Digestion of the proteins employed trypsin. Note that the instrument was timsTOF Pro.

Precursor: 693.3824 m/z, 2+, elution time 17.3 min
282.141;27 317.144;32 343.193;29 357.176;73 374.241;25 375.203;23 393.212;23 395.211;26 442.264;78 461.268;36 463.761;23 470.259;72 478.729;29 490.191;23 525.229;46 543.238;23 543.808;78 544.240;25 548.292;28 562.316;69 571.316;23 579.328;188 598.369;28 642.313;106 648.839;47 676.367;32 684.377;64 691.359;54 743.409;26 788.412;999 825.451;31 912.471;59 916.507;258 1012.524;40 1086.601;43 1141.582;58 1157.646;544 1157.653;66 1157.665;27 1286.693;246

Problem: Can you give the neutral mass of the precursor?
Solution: M = (m/z − 1.00728) × 2 = 1384.750 Da.

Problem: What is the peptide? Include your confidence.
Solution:
1) VEAGLKPETSQVK (99%)

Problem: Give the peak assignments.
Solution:
788.412 → y7+
916.507 → y8+
1286.693 → y12+
579.328 → y11++
442.264 → a5+
543.808 → y10++
357.176 → b4+
470.259 → b5+
562.316 → y5+
1157.653 → y11+
684.377 → precursor-H2O++
691.359 → y6+
1086.601 → y10+
1012.524 → b10+
461.268 → y4+
317.144 → int(TSQ)
282.141 → b3-H2O+
374.241 → y3+
543.238 → int(PETSQ)

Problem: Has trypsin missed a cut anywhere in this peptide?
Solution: No, none.

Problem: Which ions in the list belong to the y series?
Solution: y3, y4, y5, y6, y7, y8, y10, y11 and y12.